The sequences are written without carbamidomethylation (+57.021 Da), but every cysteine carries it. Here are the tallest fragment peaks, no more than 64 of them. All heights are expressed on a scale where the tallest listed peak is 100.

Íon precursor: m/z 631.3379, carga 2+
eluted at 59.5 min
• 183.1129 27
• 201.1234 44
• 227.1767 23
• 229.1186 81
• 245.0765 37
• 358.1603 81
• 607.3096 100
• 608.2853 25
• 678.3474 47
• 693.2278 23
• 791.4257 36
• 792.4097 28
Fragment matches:
607.31: y5
678.35: y6 +A
791.43: y7 +L
229.12: b2 +ID
358.16: b3 +E
201.12: a2
227.18: int. IL
245.08: int. DE
Sequence: IDEILAPYAEK
Reliability: confident
Not ruled out: none found
Modified residues: none | Formula: C58H92N12O19 | Theoretical neutral mass: 1260.6602 Da | Bonds covered: 5 of 10 | Taxon: Streptococcus pneumoniae | Precursor neutral mass: 1260.661 Da | Order taken from the database: I1-D2, P7-K11

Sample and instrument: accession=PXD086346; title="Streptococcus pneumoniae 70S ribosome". The sample comes from Streptococcus pneumoniae TIGR4. Proteolysis: trypsin. Which instrument? Q Exactive HF.